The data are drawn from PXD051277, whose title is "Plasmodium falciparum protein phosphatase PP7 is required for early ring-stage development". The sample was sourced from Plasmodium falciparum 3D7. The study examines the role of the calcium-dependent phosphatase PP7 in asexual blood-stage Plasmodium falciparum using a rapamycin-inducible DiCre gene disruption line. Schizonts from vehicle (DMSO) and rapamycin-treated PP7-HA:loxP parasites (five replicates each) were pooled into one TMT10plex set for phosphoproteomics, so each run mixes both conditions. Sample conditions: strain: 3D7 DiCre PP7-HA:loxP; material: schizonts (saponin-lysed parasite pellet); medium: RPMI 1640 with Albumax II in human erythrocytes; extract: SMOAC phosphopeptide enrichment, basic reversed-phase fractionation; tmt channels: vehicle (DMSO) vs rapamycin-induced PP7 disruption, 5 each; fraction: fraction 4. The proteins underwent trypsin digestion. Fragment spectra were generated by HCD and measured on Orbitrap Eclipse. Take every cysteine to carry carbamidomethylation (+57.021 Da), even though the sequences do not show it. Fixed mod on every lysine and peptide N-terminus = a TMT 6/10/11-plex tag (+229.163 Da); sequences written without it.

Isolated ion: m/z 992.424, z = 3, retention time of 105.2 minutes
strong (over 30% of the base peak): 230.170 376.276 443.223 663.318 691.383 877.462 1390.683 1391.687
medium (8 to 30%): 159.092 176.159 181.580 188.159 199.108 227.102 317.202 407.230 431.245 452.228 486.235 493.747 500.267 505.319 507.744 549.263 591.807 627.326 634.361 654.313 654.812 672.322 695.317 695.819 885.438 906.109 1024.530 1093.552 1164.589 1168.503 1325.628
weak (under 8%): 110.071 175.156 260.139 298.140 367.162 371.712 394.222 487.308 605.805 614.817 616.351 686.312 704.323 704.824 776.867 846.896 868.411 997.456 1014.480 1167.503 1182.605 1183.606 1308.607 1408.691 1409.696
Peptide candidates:
#1 SNS[Phospho]RNDEM[Oxidation]LDPEAS[Phospho]FWGEEK: secure
Formula: C114[13C]8H187N29[15N]2O49P2S
Intensity explained: 59%
Bonds covered: 8 of 19
Taxon: Plasmodium falciparum
Observed mass: 2974.250 Da
Order not fixed by the main ion series: S3-S14
Matched peaks: immonium W 159.092; internal PE-CO 199.108; internal PE 227.102; whole tag 230.170; internal PEA 298.140; b1 317.202; y1 376.276; b2 431.245; b6-H3PO4++ 443.223; y2-H2O 487.308; b3-H3PO4 500.267; y2 505.319; b7-H3PO4++ 507.744; y3-H2O 616.351; y3 634.361; y4 691.383; b10-H3PO4++ 695.317; b10-H3PO4++ isotope 695.819; y5 877.462; b6-H3PO4 885.438; b7-H3PO4 1014.480; y6 1024.530; y7-H3PO4 1093.552; y8-H3PO4 1164.589; y10-H3PO4 1390.683; y10-H3PO4 isotope 1391.687